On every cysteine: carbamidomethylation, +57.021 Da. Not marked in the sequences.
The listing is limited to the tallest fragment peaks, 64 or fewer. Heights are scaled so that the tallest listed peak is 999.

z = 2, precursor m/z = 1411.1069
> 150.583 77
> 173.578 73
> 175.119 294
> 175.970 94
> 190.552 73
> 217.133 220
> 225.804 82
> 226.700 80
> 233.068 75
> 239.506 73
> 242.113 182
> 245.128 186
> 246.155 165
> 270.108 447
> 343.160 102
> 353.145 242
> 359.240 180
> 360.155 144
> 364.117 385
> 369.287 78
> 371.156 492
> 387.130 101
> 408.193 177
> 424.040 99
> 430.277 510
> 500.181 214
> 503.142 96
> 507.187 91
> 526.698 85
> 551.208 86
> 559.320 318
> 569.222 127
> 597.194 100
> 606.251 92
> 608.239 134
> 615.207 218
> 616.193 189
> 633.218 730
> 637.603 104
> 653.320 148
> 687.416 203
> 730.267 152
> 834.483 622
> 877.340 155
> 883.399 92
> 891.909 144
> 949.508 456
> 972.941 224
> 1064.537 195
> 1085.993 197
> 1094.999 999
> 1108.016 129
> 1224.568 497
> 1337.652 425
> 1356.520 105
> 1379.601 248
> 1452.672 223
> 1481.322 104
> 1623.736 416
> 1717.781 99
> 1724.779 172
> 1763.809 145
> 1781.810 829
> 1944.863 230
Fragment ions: 175.119: y_1+, 246.155: y_2+, 359.240: y_3+, 430.277: y_4+, 559.320: y_5+, 687.416: y_6+, 834.483: y_7+, 949.508: y_8+, 1064.537: y_9+, 1224.568: y_10+, 1337.652: y_11+, 1452.672: y_12+, 1623.736: y_14+, 1724.779: y_15+, 1781.810: y_16+, 1944.863: y_17+, 972.941: y_17++, 1094.999: y_19++, 270.108: b_2+, 371.156: b_3+, 633.218: b_5+, 730.267: b_6+, 877.340: b_7+, 1763.809: y_16-H2O+, 1085.993: y_19-H2O++, 353.145: b_3-H2O+, 500.181: b_4-H2O+, 569.222: b_5-CH4SO+, 615.207: b_5-H2O+, 616.193: b_5-NH3+, 242.113: a_2+, 343.160: a_3+, 217.133: PF-CO internal, 245.128: PF internal, 360.155: DPF internal, 364.117: TM[Oxidation]D internal, 408.193: PFY internal, 507.187: M[Oxidation]DPF internal
Rank 1: [Delta:H(2)C(2)]-NETM[Oxidation]DPFYGTGNDICDDFKEALAR
Probability correct: 0.90
Error: -0.5 ppm
Explained intensity: 81%
Bond coverage: 20 of 23
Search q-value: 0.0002

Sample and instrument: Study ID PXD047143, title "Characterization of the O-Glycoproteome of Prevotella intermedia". Taxonomy: Prevotella intermedia ATCC 25611 = DSM 20706. Recorded for this sample: strain: ATCC 25611. The digest was prepared with trypsin. MS used: Orbitrap Fusion Lumos.